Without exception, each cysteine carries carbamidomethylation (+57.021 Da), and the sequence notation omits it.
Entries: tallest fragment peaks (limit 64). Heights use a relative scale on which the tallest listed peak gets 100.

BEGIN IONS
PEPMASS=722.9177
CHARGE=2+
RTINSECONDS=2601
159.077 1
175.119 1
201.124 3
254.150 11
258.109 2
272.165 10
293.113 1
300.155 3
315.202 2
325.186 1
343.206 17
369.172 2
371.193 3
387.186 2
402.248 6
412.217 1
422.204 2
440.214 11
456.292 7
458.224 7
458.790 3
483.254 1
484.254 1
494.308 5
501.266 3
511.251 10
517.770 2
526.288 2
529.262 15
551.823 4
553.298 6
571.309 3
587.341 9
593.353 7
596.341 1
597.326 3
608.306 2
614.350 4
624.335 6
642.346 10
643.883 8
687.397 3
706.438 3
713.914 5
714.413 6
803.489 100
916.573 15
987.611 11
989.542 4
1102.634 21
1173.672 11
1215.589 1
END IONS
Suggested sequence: ASLADALPLHIAPR (confident, 99%)
Molecular formula: C65H109N19O18
Share of listed intensity explained: 88%
Bonds covered: 11 of 13
Measured neutral mass: 1443.821 Da
Order taken from the database: L3-D5
Peaks accounted for: 803.489: y7; 1102.634: b11; 343.206: y3; 916.573: y8; 529.262: b6; 1173.672: b12; 440.214: b5-H2O; 254.150: b3-H2O; 987.611: y9; 642.346: b7; 511.251: b6-H2O; 587.341: b12++; 643.883: y12++; 458.224: b5; 456.292: y4; 593.353: y5; 402.248: y7++; 624.335: b7-H2O; 714.413: prec-H2O++ isotope; 713.914: prec-H2O++; 494.308: y9++; 614.350: a7; 989.542: b10; 300.155: int LAD; 687.397: y13++; 371.193: int LADA; 706.438: y6; 458.790: y8++; 501.266: a6; 201.124: int SL; 387.186: int SLAD; 258.109: int ADA; 325.186: b4-H2O; 159.077: b2; 175.119: y1

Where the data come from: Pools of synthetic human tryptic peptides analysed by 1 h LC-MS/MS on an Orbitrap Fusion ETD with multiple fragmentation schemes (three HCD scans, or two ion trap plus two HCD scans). Sample details: run type: standard. The spectra were recorded with HCD fragmentation. Sample: chemically synthesised peptides.